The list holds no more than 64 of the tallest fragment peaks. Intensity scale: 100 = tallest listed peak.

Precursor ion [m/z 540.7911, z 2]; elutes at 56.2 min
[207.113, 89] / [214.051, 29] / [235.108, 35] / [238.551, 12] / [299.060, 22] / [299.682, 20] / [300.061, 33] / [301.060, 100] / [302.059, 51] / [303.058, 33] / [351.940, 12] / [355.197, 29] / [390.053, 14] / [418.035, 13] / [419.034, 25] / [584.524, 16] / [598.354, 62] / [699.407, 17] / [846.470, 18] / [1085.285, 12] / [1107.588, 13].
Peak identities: y5+ 598.354; y5++ 299.682; y6+ +T 699.407; y7+ +F 846.470; b2+ +SF 235.108; a2+ 207.113; internal PGK[Lactyl] 355.197
Best candidate: SFFTPGK[Lactyl]PK
Confidence: 35%
Next best: SFFTPGKPK[Lactyl] 5%
Too few site-determining ions to place the modification firmly.

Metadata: This one is from Homo sapiens. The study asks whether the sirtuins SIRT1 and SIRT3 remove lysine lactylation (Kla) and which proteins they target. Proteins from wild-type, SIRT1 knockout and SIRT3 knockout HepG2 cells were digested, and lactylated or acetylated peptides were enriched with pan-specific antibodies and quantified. HepG2 cell lysates were digested in solution with trypsin. Peptides were enriched with pan anti-Kla or pan anti-Kac antibody beads in NETN buffer, eluted with 0.1% TFA, and analysed label-free on a Q Exactive HF. The sample: strain: HepG2; material: cells; health: hepatoblastoma; genotype: SIRT1 knockout; extract: lysine lactylation peptide enrichment (pan anti-Kla). Cleavage enzyme: trypsin. MS instrument: Q Exactive HF | fragmentation: HCD.